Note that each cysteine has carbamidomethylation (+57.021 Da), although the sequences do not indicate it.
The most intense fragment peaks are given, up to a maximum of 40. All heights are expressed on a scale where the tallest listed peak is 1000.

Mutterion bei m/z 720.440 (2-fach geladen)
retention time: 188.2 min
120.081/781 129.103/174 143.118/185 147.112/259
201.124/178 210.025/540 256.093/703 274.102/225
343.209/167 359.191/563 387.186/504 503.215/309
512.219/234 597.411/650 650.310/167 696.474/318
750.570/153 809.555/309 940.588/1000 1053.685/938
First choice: DTGIIMLVPVILR
Probability: 0.99
Modifications: none
Chemical formula: C66H118N16O17S
Share of listed intensity explained: 62%
Bonds covered: 6 of 12
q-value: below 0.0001
Source protein: BTB domain-containing protein (CELE_F15B10.3, O44167)
Protein's organism: Caenorhabditis elegans
Observed mass: 1438.865 Da
Identified fragments: b3-H2O+ (256.093); b3+ (274.102); a4+ (359.191); b4+ (387.186); y5+ (597.411); y6+ (696.474); y7+ (809.555); y8+ (940.588); y9+ (1053.685)

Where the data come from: In terms of species, the sample is from Caenorhabditis elegans. The sample: material: whole worms; extract: tryptic digest of worm lysate. Proteins were cut into peptides with trypsin. The mass spectrometer used for acquisition was Q Exactive.